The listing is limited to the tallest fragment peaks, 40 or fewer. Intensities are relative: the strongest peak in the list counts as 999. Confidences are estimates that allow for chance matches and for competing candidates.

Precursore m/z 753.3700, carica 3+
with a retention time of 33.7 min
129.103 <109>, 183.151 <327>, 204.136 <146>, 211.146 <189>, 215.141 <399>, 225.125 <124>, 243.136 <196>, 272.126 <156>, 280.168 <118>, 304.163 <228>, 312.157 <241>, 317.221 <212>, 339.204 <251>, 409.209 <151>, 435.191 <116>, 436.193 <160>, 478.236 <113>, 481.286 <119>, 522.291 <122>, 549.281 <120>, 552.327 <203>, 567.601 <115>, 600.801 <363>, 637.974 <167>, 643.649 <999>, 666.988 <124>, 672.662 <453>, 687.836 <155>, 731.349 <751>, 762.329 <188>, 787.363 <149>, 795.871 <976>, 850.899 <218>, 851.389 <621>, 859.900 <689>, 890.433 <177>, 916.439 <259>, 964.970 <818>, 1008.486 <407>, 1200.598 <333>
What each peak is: 304.163 = y_2 | 762.329 = y_6 | 890.433 = y_7 | 1200.598 = y_11 | 600.801 = y_11^2 | 687.836 = y_13^2 | 731.349 = y_14^2 | 795.871 = y_15^2 | 859.900 = y_16^2 | 916.439 = y_17^2 | 964.970 = y_18^2 | 643.649 = y_18^3 | 1008.486 = y_19^2 | 672.662 = y_19^3 | 243.136 = b_2 | 787.363 = y_15-17^2 | 850.899 = y_16-18^2 | 851.389 = y_16-17^2 | 225.125 = b_2-18 | 312.157 = b_3-18 | 409.209 = b_4-18 | 522.291 = b_5-18 | 215.141 = a_2 | 183.151 = PL-28 internal | 211.146 = PL internal | 272.126 = SSP internal | 339.204 = PLQ internal
Best candidate: ELSPLQESSSPGGVKAEEEQ[+0.9840]R
Reliability: 99%
Mods: deamidation on Q20; Chemical formula: C93H152N26O39; Calculated monoisotopic mass: 2257.0710 Da; Error: +7.6 ppm; Protein: Myosin light chain kinase 3 (MYLK3, Q32MK0); Taxon: Homo sapiens

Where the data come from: Taxonomy: Homo sapiens. Cleavage enzyme: trypsin. These are HCD spectra.